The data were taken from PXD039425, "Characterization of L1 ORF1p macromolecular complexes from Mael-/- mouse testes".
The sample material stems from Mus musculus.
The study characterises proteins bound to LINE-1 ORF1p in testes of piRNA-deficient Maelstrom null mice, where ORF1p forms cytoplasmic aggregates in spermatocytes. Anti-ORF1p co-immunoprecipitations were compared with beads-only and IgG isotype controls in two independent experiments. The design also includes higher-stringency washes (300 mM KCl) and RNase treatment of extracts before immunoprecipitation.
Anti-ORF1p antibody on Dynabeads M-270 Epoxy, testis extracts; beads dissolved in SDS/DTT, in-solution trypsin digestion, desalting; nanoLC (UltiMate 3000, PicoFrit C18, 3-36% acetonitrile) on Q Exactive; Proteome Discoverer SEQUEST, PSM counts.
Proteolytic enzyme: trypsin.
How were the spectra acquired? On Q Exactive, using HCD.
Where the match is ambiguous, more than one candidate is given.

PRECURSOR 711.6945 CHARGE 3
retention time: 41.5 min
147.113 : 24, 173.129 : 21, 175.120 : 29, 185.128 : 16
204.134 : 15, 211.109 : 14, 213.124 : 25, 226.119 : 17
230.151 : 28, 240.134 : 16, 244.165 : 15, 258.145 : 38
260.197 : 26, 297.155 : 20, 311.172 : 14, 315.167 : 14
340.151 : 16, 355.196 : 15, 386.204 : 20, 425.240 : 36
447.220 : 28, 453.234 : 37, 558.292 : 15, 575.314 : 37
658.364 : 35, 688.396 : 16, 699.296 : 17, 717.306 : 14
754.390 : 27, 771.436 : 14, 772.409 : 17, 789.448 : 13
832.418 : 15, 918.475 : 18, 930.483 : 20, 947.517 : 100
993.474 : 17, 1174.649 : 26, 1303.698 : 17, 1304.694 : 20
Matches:
1. [Carbamidomethyl]-ISGAEDSIENIGTTIKENGK, probability 0.75
2. anything else, probability 0.25
Observed mass: 2132.062 Da
Ions assigned:
147.113 : 24 y(1), 173.129 : 21 none, 175.120 : 29 none, 185.128 : 16 none
204.134 : 15 y(2), 211.109 : 14 none, 213.124 : 25 none, 226.119 : 17 none
230.151 : 28 a(2), 240.134 : 16 b(2)-H2O, 244.165 : 15 none, 258.145 : 38 b(2)
260.197 : 26 none, 297.155 : 20 b(3)-H2O, 311.172 : 14 none, 315.167 : 14 b(3)
340.151 : 16 none, 355.196 : 15 none, 386.204 : 20 b(4), 425.240 : 36 none
447.220 : 28 y(4), 453.234 : 37 none, 558.292 : 15 y(5)-NH3, 575.314 : 37 y(5)
658.364 : 35 none, 688.396 : 16 y(6), 699.296 : 17 b(7)-H2O, 717.306 : 14 b(7)
754.390 : 27 none, 771.436 : 14 y(7)-H2O, 772.409 : 17 none, 789.448 : 13 y(7)
832.418 : 15 none, 918.475 : 18 none, 930.483 : 20 y(9)-NH3, 947.517 : 100 y(9)
993.474 : 17 none, 1174.649 : 26 y(11), 1303.698 : 17 y(12), 1304.694 : 20 y(12) M+1